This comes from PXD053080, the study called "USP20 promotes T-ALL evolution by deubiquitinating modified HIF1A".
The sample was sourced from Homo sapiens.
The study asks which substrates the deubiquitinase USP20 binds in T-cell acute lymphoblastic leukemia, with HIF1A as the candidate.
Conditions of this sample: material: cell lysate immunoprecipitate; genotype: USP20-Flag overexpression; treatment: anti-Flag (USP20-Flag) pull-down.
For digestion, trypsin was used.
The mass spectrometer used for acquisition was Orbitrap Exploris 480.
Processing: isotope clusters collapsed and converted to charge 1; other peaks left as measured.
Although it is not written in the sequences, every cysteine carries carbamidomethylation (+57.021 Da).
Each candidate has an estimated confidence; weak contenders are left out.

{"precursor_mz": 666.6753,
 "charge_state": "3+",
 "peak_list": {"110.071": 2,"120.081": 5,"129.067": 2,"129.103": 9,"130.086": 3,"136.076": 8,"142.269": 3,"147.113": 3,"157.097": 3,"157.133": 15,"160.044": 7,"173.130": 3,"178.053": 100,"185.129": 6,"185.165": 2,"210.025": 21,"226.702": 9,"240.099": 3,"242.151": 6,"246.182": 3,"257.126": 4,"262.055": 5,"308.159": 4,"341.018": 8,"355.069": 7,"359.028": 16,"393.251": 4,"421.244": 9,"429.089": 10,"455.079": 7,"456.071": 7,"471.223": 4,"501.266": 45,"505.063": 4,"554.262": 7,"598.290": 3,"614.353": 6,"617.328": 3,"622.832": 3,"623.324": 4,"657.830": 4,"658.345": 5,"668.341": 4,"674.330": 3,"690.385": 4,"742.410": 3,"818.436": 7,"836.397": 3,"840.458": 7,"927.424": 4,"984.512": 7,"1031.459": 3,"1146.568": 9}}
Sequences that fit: {"ALGASMQQQVNQQIPQEK": "high, 90%"}
PTMs: none | Formula: C83H140N26O29S | Theoretical neutral mass: 1997.0000 Da | Precursor mass error: +2.0 ppm | Share of listed intensity explained: 23% | Bonds covered: 7 of 17 | Source protein: ATP-dependent clpX-like chaperone, mitochondrial (CLPX, O76031) | Observed mass: 1997.004 Da | Peptide ends: one end was not made by the enzyme
Peaks accounted for:
mz,ion
129.103,y(1)-H2O
130.086,y(1)-NH3
147.113,y(1)
157.133,a(2)
185.129,b(2)
242.151,b(3)
501.266,y(4)
614.353,y(5)
742.410,y(6)
984.512,y(8)